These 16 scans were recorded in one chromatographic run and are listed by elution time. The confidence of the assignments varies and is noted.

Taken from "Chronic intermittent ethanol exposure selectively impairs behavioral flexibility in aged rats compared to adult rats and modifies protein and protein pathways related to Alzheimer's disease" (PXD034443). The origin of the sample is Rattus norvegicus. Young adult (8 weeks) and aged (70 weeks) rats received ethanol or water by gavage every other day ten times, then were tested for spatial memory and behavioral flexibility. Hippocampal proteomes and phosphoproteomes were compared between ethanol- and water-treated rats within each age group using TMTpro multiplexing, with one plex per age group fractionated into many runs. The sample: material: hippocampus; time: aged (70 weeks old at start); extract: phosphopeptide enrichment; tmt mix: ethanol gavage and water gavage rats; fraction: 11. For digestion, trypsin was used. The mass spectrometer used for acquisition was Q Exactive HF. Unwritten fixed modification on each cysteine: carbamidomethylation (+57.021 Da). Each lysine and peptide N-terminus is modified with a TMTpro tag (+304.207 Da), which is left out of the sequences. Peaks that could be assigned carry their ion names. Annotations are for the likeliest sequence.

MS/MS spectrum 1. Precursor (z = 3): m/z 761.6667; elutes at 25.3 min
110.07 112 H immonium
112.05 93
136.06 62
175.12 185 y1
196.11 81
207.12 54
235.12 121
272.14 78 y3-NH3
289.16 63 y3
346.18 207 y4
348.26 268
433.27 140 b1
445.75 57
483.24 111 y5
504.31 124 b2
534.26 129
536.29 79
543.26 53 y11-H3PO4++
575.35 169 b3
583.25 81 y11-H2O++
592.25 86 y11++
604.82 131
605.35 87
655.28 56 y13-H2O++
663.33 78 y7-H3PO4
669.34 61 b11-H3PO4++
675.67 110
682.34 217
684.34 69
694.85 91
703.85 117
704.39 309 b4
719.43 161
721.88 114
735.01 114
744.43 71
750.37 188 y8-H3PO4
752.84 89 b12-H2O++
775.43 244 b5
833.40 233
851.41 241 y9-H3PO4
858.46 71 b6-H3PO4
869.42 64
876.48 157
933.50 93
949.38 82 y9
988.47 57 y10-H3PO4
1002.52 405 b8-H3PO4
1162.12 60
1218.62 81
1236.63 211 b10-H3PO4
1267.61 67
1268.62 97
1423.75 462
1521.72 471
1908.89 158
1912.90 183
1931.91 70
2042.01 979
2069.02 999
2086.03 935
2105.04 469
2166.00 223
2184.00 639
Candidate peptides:
- QAAQ(+0.98)AT(+79.97)GSPHTSPT(+79.97)HGGGR 0.90
Elemental formula: C81[13C]7H142N28[15N]2O37P2
Bonds covered: 11 of 18

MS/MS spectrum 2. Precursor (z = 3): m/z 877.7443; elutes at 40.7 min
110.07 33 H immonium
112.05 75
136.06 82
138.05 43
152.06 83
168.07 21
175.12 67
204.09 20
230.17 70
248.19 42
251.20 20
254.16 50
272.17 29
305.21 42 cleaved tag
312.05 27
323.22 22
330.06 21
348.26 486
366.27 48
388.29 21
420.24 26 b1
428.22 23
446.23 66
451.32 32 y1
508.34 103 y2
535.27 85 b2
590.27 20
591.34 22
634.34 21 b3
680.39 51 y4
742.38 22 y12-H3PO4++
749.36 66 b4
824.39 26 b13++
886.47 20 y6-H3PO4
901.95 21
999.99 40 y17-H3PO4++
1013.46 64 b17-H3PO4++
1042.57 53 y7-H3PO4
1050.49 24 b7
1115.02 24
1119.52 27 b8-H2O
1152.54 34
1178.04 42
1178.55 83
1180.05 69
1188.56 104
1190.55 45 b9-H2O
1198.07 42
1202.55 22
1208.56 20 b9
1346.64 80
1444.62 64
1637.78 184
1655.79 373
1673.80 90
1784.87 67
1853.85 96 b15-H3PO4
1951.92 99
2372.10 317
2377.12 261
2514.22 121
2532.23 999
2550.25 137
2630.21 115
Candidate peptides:
- DDVDATESAPADRHS(+79.97)GN(+0.98)GK 0.90
Elemental formula: C92[13C]14H170N27[15N]4O44P
Bonds covered: 10 of 18

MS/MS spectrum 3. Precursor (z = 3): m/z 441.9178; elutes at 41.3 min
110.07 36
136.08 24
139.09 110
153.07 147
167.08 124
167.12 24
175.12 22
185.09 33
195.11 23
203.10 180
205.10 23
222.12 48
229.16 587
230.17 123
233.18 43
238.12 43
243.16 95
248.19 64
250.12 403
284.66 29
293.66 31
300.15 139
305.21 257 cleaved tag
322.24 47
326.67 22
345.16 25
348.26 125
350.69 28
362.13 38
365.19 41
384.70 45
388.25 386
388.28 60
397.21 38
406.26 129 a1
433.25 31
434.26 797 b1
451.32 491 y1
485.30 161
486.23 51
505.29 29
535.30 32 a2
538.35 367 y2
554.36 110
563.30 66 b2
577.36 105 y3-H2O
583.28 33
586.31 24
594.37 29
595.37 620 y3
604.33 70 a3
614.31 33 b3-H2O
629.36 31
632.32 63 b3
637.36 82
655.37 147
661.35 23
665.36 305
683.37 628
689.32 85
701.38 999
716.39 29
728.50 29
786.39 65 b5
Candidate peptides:
- EES(-18.01)PGSK 0.90
Elemental formula: C45[13C]14H96N10[15N]4O19
Bonds covered: 6 of 6
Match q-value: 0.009

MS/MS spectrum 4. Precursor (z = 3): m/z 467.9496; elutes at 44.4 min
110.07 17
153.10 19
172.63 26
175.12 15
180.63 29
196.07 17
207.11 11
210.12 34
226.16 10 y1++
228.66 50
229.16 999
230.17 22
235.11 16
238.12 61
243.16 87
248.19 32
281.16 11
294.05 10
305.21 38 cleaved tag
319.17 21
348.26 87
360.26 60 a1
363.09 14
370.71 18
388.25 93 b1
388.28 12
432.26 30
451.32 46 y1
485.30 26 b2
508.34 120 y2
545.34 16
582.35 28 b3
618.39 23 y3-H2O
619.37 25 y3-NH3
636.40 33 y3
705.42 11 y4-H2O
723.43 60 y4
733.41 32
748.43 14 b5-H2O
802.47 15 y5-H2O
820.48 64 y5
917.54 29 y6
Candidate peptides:
- T(-18.01)PPPSQGK 0.90
Elemental formula: C51[13C]14H106N12[15N]4O17
Bonds covered: 7 of 7
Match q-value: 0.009

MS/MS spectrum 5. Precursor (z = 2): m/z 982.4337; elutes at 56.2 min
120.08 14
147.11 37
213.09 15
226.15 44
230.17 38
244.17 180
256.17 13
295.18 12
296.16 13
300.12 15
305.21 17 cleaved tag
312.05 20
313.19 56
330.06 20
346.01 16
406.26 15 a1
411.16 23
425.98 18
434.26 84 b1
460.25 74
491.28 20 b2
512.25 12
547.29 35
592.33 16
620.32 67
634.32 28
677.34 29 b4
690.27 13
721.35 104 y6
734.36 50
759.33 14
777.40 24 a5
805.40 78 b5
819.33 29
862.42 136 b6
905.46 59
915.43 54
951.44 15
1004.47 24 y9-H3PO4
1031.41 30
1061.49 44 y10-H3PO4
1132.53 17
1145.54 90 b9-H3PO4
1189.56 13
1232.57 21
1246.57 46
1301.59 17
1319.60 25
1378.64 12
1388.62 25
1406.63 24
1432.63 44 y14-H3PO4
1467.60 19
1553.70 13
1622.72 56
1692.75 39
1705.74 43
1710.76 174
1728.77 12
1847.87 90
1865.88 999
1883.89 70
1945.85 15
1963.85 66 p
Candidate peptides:
- EGDAQGET(+79.97)ALMAACR 0.85
- none of these 0.15
Elemental formula: C69[13C]7H128N21[15N]2O31PS2
Bonds covered: 6 of 14
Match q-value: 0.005
Cleavage: one end was not made by the enzyme

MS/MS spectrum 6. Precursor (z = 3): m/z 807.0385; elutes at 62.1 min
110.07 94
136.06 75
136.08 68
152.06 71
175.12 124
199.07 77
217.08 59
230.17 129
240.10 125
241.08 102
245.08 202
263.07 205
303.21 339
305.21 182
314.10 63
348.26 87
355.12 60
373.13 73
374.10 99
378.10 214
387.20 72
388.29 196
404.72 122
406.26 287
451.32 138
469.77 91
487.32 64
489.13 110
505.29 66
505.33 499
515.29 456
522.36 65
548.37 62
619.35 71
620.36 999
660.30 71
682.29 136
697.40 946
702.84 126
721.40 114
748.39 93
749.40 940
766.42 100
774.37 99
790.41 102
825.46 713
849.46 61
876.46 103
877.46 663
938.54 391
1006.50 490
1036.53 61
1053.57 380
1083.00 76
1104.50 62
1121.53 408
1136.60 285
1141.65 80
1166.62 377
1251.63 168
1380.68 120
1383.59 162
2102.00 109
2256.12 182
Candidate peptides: none found

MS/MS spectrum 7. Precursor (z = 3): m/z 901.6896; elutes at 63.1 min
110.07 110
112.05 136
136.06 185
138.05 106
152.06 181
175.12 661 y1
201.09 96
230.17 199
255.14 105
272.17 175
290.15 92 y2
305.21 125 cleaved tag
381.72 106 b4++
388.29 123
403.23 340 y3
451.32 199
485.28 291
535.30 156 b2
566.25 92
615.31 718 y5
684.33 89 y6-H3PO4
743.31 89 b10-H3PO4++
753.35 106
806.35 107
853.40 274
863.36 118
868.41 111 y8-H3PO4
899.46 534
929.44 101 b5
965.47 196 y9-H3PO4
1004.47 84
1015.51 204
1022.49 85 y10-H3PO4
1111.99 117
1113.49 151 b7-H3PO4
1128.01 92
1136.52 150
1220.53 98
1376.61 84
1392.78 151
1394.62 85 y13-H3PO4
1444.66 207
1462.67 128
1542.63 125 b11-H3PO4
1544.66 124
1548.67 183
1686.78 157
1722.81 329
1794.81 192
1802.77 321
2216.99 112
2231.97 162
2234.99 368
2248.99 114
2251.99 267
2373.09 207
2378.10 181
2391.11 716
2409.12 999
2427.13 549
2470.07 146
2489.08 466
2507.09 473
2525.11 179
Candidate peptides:
- TEARS(+79.97)S(+79.97)DEENGPPSS(+79.97)PDLDR 0.95
Elemental formula: C93[13C]7H163N28[15N]2O51P3
Bonds covered: 7 of 19

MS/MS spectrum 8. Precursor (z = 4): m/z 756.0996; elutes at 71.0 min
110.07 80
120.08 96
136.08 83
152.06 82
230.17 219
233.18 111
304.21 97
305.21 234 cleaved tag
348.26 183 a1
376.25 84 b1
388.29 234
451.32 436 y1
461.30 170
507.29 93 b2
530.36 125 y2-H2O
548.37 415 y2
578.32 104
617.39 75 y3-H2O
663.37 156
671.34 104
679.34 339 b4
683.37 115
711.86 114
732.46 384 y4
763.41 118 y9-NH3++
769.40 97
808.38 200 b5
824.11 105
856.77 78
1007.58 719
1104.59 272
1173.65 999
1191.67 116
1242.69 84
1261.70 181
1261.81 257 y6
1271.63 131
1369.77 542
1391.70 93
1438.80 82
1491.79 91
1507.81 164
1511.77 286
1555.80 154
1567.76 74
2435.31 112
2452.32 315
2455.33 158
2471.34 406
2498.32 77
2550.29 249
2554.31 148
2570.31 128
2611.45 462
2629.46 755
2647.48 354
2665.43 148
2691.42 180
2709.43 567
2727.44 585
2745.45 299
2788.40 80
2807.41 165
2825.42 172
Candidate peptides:
- AMGDEDS(+79.97)DESGGGS(+79.97)PKPSPK as its M+1 isotope 0.45
- AMGDEDSDES(+79.97)GGGS(+79.97)PKPSPK as its M+1 isotope 0.30
- AMGDEDS(+79.97)DES(+79.97)GGGSPKPSPK as its M+1 isotope 0.15

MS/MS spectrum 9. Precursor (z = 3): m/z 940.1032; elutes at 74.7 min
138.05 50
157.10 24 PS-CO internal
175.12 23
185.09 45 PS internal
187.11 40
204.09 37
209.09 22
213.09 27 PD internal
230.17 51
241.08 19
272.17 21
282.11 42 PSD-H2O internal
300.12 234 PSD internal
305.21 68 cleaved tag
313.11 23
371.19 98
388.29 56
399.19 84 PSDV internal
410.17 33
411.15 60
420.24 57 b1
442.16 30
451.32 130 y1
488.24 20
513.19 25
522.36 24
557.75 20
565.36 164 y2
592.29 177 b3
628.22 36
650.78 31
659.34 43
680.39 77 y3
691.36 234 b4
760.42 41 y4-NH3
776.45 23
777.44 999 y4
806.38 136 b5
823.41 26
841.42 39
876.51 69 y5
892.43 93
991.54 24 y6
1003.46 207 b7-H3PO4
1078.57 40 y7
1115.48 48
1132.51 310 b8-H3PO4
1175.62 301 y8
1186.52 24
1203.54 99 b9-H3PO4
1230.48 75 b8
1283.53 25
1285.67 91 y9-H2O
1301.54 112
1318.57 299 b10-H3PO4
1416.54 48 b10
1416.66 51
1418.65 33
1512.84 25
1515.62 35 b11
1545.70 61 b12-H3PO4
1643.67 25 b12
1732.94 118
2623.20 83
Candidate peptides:
- N(+0.98)GDVDS(+79.97)QEADVQPSDVPDNK 0.90
Elemental formula: C101[13C]14H183N26[15N]4O49P
Bonds covered: 15 of 19

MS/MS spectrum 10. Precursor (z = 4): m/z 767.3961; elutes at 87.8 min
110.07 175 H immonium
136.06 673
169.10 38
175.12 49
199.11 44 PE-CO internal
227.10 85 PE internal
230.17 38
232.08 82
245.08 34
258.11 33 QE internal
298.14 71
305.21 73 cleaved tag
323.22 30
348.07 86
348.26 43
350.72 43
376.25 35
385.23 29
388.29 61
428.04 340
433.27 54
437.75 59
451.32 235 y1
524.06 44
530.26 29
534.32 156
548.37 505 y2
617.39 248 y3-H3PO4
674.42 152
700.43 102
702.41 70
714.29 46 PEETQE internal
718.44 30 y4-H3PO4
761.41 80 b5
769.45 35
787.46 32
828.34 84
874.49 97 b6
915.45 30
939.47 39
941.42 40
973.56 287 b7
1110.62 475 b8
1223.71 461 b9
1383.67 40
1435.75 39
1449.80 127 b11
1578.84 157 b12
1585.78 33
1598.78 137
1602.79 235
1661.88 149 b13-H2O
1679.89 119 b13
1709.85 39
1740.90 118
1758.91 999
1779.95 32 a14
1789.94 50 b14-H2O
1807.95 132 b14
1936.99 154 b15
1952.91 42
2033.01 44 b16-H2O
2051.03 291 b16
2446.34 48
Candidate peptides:
- PGSSQLVHIPEETQENISTS(+79.97)PK 0.95
Elemental formula: C117[13C]14H215N30[15N]4O47P
Bonds covered: 13 of 21
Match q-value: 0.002

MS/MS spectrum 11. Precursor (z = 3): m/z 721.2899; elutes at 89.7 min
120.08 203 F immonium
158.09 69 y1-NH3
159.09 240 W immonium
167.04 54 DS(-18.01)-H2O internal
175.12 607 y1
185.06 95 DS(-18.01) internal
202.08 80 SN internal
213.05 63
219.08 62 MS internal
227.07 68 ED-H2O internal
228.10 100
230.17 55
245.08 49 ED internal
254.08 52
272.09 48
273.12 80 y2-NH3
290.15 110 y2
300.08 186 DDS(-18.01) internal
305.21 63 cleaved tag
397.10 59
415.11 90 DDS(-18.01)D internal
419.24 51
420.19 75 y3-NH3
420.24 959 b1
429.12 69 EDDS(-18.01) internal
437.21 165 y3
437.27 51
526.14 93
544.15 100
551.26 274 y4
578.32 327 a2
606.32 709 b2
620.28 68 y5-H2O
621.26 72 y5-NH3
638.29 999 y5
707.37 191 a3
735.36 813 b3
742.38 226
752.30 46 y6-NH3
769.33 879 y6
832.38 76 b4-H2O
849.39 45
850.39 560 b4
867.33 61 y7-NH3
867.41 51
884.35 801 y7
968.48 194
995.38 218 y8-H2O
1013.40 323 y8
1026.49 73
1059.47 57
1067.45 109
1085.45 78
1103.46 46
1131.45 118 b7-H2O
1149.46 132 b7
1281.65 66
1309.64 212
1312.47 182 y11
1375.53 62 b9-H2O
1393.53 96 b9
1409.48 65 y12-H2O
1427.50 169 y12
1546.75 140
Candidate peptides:
- DWEDDS(-18.01)DEDMSNFDR 0.75
- DWEDDSD(-18.01)EDMSNFDR 0.10
- DWEDD(-18.01)SDEDMSNFDR 0.05

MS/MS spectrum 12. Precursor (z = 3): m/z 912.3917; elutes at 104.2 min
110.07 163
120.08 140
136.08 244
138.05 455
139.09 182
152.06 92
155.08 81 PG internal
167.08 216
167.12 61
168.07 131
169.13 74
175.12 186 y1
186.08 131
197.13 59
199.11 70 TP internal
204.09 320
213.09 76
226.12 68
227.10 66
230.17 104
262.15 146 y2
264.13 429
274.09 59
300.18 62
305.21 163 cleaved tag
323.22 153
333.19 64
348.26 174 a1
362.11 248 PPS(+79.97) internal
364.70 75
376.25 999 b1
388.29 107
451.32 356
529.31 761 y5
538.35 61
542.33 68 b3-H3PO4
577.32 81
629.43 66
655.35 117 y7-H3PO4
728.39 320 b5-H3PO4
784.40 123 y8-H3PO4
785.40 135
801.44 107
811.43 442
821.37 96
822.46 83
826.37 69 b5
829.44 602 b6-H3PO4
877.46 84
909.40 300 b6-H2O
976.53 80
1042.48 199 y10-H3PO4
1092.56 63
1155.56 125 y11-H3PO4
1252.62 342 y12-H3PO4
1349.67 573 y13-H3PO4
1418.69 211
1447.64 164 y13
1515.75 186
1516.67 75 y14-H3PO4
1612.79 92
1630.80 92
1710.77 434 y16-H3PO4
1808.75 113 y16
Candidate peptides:
- APS(+79.97)GETPPS(+79.97)PPLEEEGS(+79.97)PGLSR 0.95
Elemental formula: C101[13C]7H175N26[15N]2O48P3
Bonds covered: 7 of 21
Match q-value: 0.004

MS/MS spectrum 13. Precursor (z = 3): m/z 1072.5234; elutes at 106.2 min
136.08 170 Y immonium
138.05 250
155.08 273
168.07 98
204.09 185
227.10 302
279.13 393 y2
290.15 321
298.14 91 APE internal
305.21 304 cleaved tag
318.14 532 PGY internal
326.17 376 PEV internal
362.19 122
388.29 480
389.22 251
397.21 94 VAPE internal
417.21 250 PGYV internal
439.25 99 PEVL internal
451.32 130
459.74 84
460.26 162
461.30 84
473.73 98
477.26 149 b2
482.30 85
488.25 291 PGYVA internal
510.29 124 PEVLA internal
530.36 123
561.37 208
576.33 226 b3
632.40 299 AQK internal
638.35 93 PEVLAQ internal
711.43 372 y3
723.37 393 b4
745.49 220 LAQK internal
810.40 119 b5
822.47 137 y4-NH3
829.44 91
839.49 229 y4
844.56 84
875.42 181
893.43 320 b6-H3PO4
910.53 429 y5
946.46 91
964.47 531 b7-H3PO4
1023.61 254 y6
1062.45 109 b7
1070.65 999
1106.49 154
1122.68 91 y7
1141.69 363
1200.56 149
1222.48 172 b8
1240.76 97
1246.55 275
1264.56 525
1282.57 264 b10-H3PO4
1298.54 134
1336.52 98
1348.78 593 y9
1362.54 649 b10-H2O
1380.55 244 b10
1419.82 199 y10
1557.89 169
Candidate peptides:
- GDVM(+15.99)ST(+79.97)ACGTPGYVAPEVLAQKPY 0.85
- GDVM(+15.99)S(+79.97)TACGTPGYVAPEVLAQKPY 0.10
Elemental formula: C126[13C]14H222N29[15N]4O46PS2
Bonds covered: 15 of 23
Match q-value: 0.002
Cleavage: one end was not made by the enzyme

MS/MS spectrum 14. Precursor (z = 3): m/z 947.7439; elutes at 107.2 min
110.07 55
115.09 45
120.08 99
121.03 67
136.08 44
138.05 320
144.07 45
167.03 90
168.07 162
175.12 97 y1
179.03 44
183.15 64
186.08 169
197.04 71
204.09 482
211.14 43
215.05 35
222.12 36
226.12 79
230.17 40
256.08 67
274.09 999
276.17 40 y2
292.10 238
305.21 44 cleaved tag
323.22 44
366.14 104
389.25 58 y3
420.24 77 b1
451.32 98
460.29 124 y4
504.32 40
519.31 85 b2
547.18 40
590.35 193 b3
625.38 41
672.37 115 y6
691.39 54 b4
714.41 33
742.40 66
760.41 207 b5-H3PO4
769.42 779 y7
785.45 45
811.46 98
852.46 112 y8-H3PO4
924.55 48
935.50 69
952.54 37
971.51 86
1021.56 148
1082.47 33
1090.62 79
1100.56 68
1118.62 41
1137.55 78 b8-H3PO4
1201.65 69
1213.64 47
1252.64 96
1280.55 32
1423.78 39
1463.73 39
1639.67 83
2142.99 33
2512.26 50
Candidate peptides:
- DVATS(+79.97)PIS(+79.97)PTENNTT(+79.97)PPDALTR 0.45
- DVATS(+79.97)PIS(+79.97)PT(+79.97)ENNTTPPDALTR 0.45

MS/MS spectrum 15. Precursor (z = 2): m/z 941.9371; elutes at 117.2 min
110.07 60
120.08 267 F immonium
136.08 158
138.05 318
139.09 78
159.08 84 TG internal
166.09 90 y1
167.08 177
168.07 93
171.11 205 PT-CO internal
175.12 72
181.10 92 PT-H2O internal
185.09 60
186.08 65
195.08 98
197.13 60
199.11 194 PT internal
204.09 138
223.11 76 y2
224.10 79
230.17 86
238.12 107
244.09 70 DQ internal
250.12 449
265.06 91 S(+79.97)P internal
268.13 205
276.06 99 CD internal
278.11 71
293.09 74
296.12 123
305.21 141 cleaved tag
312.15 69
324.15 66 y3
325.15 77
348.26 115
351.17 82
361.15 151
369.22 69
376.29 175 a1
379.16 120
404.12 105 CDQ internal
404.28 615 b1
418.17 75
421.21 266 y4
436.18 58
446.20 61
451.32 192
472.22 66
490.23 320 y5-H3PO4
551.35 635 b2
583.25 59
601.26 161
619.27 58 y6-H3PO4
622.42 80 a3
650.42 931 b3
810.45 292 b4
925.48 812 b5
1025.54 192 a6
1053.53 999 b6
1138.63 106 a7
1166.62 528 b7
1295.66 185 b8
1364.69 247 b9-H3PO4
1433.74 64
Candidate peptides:
- VFVCDQLES(+79.97)PTGF 0.99
Elemental formula: C75[13C]7H125N16[15N]2O28PS
Bonds covered: 12 of 12
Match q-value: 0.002
Cleavage: one end was not made by the enzyme

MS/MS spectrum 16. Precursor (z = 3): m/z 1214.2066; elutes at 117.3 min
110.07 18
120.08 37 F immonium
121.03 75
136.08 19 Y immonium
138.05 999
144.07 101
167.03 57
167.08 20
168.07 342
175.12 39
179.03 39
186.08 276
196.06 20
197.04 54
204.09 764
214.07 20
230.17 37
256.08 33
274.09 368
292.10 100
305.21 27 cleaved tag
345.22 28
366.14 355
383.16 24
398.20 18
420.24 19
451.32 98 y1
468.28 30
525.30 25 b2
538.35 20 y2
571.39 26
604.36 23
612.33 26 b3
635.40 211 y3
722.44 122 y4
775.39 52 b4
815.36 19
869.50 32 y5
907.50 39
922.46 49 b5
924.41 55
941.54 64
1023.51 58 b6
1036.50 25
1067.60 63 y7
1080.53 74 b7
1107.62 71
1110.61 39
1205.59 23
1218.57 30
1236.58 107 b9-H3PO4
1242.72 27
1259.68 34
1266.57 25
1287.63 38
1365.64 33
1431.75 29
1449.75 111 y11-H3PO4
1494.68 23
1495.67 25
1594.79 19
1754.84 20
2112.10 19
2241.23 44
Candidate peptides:
- GYSYFTGSS(+79.97)PPLS(+79.97)PSTPSES(+79.97)PTFSPSK 0.65
- GYSYFTGSS(+79.97)PPLS(+79.97)PSTPS(+79.97)ESPTFSPSK 0.10
- GYSYFTGSS(+79.97)PPLS(+79.97)PST(+79.97)PSESPTFSPSK 0.05
- none of these 0.20